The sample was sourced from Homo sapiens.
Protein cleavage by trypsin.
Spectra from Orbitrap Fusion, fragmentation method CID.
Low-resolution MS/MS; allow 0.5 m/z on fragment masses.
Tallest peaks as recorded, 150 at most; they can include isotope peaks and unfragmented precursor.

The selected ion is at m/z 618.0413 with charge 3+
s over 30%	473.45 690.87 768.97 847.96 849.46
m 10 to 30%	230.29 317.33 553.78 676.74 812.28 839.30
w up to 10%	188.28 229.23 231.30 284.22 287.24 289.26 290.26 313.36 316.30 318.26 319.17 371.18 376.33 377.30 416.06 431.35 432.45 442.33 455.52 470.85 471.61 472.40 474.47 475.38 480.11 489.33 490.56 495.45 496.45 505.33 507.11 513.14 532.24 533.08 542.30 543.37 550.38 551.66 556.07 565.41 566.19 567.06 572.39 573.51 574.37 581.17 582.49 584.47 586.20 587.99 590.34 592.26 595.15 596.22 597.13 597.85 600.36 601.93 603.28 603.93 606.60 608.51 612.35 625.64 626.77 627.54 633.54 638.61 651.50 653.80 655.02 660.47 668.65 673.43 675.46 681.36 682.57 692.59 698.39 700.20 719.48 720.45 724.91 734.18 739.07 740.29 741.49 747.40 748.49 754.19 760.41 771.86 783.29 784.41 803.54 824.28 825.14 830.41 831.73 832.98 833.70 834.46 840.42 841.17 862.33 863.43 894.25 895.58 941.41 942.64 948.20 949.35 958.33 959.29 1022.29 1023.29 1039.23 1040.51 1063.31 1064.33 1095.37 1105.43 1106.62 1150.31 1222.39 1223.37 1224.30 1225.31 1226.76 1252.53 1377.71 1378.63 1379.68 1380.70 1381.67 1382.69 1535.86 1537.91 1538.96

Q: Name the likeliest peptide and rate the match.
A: (+229.16)-SPWFFQK(+229.16)PK(+229.16)
How sure: high

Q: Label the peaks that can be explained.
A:
289.26 → a1
317.33 → b1
376.33 → y1
377.30 → y1 M+1
416.06 → y3 2+
473.45 → y2
474.47 → y2 M+1
480.11 → y4 2+
553.78 → y5 2+
600.36 → b3
612.35 → p-H2O 3+
690.87 → b7 2+
739.07 → b8 2+
747.40 → b4
1379.68 → b7
1380.70 → b7 M+1

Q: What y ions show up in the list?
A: y1, y2, y3, y4 and y5.

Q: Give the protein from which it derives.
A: Constitutive coactivator of peroxisome proliferator-activated receptor gamma (FAM120B, Q96EK7), residues 311 to 319.